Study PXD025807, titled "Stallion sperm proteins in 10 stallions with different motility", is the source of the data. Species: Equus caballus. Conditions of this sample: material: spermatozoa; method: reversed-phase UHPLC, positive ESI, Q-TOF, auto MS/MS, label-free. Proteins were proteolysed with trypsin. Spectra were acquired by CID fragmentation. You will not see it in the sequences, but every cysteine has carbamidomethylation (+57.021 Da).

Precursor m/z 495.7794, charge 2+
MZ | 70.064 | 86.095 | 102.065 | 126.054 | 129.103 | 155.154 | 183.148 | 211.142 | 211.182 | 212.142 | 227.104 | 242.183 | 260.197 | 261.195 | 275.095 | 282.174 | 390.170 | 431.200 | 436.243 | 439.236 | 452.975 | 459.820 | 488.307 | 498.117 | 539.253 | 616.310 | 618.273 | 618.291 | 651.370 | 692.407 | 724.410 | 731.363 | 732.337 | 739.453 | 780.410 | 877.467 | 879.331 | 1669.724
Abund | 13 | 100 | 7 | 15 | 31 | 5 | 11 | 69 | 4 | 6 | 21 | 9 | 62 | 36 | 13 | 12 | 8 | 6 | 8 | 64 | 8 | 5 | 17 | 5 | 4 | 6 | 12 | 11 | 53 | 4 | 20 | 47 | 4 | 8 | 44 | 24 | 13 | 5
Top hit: LPEYLDIK (0.99)
Chemical formula: C47H75N9O14 | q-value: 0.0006 | Organism: Equus caballus | Measured neutral mass: 989.544 Da | Order taken from the database: L5-D6, I7-K8
Assigned peaks:
86.10,immonium L/I
211.14,b2
439.24,y7²⁺
260.20,y2
651.37,y5
731.36,b6
780.41,y6
129.10,y1-H2O
877.47,y7
227.10,int. PE
488.31,y4
70.06,immonium P
618.27,int. PEYLD
183.15,a2